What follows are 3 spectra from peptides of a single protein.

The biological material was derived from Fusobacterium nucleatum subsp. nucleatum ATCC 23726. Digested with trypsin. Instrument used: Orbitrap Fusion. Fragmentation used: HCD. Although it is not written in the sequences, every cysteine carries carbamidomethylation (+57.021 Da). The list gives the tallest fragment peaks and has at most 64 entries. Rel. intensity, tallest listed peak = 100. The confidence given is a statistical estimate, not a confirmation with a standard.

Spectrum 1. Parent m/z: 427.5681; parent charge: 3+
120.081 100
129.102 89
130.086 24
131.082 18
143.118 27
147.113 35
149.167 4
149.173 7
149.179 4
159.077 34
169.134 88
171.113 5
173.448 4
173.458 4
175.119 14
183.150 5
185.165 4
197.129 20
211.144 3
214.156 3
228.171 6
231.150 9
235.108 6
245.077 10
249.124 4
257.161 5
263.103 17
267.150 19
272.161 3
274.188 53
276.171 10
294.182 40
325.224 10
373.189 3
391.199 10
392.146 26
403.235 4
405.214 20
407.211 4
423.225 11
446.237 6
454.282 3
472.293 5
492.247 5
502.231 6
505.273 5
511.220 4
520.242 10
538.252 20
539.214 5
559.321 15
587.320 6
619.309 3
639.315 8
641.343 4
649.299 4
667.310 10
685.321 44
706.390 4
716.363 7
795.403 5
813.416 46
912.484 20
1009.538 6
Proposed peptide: TGLPVKFDEFK, probability 99%
Fragment ions:
immonium F	120.081
y1-H2O	129.102
y1-NH3	130.086
a2	131.082
internal GL-CO	143.118
y1	147.113
b2	159.077
internal PV-CO	169.134
internal GL	171.113
internal LP-CO	183.150
internal PV	197.129
internal LP	211.144
internal VK	228.171
internal FD-CO	235.108
internal DE	245.077
internal FD	263.103
b3	272.161
y2-H2O	276.171
y2	294.182
internal PVK	325.224
internal KFD	391.199
internal FDE	392.146
y3-H2O	405.214
y6²⁺	407.211
y3	423.225
internal PVKF	472.293
y8²⁺	505.273
y4-H2O	520.242
y4	538.252
internal FDEF	539.214
internal PVKFD	587.320
y5-H2O	667.310
y5	685.321
internal PVKFDE	716.363
y6-H2O	795.403
y6	813.416
y7	912.484
y8	1009.538

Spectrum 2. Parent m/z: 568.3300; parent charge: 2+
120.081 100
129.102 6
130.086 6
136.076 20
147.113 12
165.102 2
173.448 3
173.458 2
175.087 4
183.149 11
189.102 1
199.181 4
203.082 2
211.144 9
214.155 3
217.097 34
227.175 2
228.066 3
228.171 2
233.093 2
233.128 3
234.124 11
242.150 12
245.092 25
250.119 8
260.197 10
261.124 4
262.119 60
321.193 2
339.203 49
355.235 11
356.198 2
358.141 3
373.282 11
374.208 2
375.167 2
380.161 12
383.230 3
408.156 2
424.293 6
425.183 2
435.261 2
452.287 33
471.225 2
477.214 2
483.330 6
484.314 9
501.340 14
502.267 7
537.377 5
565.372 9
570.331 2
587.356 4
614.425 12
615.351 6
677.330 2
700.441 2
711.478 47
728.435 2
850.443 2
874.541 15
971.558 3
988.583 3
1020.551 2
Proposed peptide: FNYPIQLLK, probability 99%
Fragment ions:
immonium F	120.081
y1-H2O	129.102
y1-NH3	130.086
immonium Y	136.076
y1	147.113
internal PI-CO	183.149
internal LL-CO	199.181
internal PI	211.144
internal IQ-CO	214.155
internal LL	227.175
internal YP-CO	233.128
a2	234.124
internal IQ	242.150
b2-NH3	245.092
y2	260.197
internal YP	261.124
b2	262.119
internal PIQ	339.203
internal IQL	355.235
y3	373.282
internal YPI	374.208
internal NYP	375.167
b3-NH3	408.156
b3	425.183
internal PIQL	452.287
y4-H2O	483.330
y4-NH3	484.314
y4	501.340
internal YPIQ	502.267
internal PIQLL	565.372
y5	614.425
y6	711.478
y7	874.541
y8-NH3	971.558
y8	988.583

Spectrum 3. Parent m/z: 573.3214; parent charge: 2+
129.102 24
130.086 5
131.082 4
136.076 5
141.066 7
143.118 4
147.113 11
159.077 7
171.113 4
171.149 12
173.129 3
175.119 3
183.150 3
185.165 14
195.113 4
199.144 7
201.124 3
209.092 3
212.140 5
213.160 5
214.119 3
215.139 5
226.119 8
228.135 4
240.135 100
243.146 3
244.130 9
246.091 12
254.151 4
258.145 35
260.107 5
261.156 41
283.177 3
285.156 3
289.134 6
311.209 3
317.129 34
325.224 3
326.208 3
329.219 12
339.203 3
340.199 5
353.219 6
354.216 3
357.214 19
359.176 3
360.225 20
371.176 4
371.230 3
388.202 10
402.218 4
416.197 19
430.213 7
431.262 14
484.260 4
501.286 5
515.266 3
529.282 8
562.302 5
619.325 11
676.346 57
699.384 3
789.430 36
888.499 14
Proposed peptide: GTVVIGGMAVNK, probability 99%
Fragment ions:
y1-H2O	129.102
y1-NH3	130.086
a2	131.082
b2-H2O	141.066
internal IG-CO	143.118
y1	147.113
b2	159.077
internal IG	171.113
internal VV-CO	171.149
internal TV-CO	173.129
internal VI-CO	185.165
internal VV	199.144
internal TV	201.124
internal VI	213.160
internal VN	214.119
internal IGG	228.135
b3-H2O	240.135
y2-H2O	243.146
y2-NH3	244.130
internal GGM	246.091
b3	258.145
internal GMA	260.107
y2	261.156
internal AVN	285.156
internal GGMA	317.129
a4	329.219
b4-H2O	339.203
b4	357.214
internal IGGM	359.176
y3	360.225
internal MAVN	416.197
y4	431.262
y5	562.302
y6	619.325
y7	676.346
y8	789.430
y9	888.499

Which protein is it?
Oxidoreductase, NAD-binding domain protein (wlbA, D5RFG6).

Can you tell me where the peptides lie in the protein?
FNYPIQLLK (133-141), GTVVIGGMAVNK (259-270), TGLPVKFDEFK (340-350).

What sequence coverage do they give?
32 of its 359 residues (9%).